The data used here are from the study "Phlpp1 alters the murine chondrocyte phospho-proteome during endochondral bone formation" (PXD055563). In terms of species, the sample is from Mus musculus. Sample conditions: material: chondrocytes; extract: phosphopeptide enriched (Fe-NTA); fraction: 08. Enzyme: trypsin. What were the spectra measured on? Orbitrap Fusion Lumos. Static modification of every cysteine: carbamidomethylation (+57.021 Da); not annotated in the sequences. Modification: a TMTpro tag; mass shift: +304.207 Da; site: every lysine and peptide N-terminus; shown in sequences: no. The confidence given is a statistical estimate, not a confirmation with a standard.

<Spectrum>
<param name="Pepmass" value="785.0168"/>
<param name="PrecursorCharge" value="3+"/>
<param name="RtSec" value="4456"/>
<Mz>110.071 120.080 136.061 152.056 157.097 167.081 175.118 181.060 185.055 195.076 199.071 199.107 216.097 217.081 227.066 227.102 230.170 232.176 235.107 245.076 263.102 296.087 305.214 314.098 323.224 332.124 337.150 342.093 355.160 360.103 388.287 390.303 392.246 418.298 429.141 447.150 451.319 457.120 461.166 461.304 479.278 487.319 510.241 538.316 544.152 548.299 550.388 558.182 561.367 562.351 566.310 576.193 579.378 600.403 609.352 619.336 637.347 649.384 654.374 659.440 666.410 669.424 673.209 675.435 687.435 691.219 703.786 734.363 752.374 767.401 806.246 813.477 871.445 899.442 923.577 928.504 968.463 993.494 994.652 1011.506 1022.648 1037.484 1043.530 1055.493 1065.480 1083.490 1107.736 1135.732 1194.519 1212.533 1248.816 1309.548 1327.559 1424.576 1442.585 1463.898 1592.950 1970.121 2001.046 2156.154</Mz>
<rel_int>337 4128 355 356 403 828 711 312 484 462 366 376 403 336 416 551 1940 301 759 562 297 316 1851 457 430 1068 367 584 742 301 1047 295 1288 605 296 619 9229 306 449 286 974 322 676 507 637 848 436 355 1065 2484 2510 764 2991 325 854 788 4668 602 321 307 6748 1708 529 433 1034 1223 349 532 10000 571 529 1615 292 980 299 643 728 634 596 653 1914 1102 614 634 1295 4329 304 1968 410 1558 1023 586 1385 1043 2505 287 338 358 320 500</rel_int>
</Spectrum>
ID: SSSADFS(+79.97)DEDDFSQK [0.99]
PTMs: phosphorylation on S7 | Molecular formula: C84[13C]14H148N19[15N]4O41P | Theoretical neutral mass: 2352.0292 Da | Bond coverage: 12 of 14 | Measured neutral mass: 2352.029 Da | Specificity: one end was not made by the enzyme
Fragment assignments: F immonium (120.08), int. SQ (216.10), int. DE-28 (217.08), int. DE-18 (227.07), int. FS (235.11), int. DE (245.08), int. DF (263.10), tag ion (305.21), int. DED-18 (342.09), int. DED (360.10), b1 (392.25), y1 (451.32), b2 (479.28), a3 (538.32), b3-18 (548.30), y2-18 (561.37), y2-17 (562.35), b3 (566.31), y2 (579.38), a4 (609.35), b4-18 (619.34), b4 (637.35), y3-17 (649.38), y3 (666.41), b5-18 (734.36), b5 (752.37), y4 (813.48), a6 (871.45), b6 (899.44), y5 (928.50), b7-98 (968.46), y6 (1043.53), b8-98 (1083.49), b9-98 (1212.53), b10-98 (1327.56), b11-98 (1442.59)